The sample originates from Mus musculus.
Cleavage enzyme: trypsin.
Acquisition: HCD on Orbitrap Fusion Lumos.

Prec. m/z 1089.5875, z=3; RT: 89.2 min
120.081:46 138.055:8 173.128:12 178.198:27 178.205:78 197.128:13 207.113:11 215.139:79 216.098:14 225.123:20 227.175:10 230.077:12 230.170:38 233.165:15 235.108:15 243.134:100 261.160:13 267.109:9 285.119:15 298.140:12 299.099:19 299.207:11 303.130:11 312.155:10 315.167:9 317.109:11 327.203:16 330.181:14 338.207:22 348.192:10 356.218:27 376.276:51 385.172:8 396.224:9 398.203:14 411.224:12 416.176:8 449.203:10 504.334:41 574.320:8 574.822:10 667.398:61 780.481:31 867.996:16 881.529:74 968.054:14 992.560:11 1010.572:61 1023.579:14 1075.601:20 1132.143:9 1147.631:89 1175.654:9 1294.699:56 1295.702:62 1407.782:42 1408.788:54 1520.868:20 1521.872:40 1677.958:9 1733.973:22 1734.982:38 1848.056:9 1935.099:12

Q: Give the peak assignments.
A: 120.081 [immonium F] | 207.113 [int FS-CO] | 215.139 [a2] | 216.098 [int SQ] | 225.123 [b2-H2O] | 227.175 [int LL] | 230.077 [int DN] | 230.170 [intact tag] | 233.165 [int LF-CO] | 235.108 [int FS] | 243.134 [b2] | 261.160 [int LF] | 267.109 [int HE] | 285.119 [int SQS-H2O] | 299.099 [int DNS-H2O] | 303.130 [int SQS] | 315.167 [int NSI] | 317.109 [int DNS] | 327.203 [int IGGV] | 330.181 [int LFS-H2O] | 338.207 [b3-H2O] | 348.192 [int LFS] | 356.218 [b3] | 376.276 [y1] | 416.176 [int SVDN] | 449.203 [int FSVD] | 504.334 [y2] | 574.320 [y7^2+] | 574.822 [y7^2+ iso1] | 667.398 [y3] | 780.481 [y4] | 881.529 [y5] | 992.560 [y6-H2O] | 1010.572 [y6] | 1147.631 [y7] | 1294.699 [y8] | 1295.702 [y8 iso1] | 1407.782 [y9] | 1408.788 [y9 iso1] | 1520.868 [y10] | 1733.973 [y13] | 1734.982 [y13 iso1]

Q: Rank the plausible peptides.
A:
- ELLFSVDNSISQSIGGVILFHETLYQK[TMT6plex]: high, 99%

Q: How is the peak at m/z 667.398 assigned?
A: The peak at m/z 667.398 is y3: the last 3 residues (YQK), charge 1+.

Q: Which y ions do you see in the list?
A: y1, y2, y3, y4, y5, y6, y7, y8, y9, y10 and y13.

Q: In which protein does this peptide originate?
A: Fructose-bisphosphate aldolase B (Aldob, Q91Y97), residues 61 to 87.